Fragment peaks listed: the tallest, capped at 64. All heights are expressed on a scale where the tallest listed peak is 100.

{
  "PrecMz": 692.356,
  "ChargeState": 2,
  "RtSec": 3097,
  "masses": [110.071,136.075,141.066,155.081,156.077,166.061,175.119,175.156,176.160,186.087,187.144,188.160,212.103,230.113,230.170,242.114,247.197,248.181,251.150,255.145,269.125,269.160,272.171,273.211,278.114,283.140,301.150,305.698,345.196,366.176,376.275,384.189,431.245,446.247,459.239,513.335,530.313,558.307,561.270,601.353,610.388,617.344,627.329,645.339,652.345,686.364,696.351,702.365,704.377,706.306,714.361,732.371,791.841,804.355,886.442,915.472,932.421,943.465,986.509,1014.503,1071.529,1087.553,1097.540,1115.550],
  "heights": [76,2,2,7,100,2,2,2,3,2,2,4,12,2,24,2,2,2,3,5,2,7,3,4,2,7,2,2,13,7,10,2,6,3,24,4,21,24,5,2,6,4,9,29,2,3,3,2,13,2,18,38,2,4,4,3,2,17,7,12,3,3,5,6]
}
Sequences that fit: {"(tmt)-DNVSSPGGATIH": 0.99}
Mods: a TMT 6/10/11-plex tag on the N-terminus | Calculated monoisotopic mass: 1382.6993 Da | Matched intensity: 84% | Source protein: Pyrroline-5-carboxylate reductase 1, mitochondrial (PYCR1, P32322) | Protein positions: 229-240 | Species: Homo sapiens | Measured neutral mass: 1382.697 Da | Residues the ladder does not order: P6-G7
Annotation: 156.077 y1; 269.160 y2; 652.345 y7; 345.196 b1; 459.239 b2; 558.307 b3; 645.339 b4; 732.371 b5; 886.442 b7; 943.465 b8; 1014.503 b9; 1115.550 b10; 251.150 y2-H2O; 627.329 b4-H2O; 714.361 b5-H2O; 1097.540 b10-H2O; 431.245 a2; 530.313 a3; 617.344 a4; 704.377 a5; 915.472 a8; 986.509 a9; 1087.553 a10; 155.081 int. PG; 186.087 int. GGA; 212.103 int. PGG; 230.113 int. GAT; 242.114 int. SPG; 283.140 int. PGGA; 301.150 int. NVS; 384.189 int. PGGAT; 110.071 imm. H; 230.170 cleaved tag

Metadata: The sample comes from Homo sapiens. Enzymatic digestion was performed using trypsin. Instrument: Q Exactive.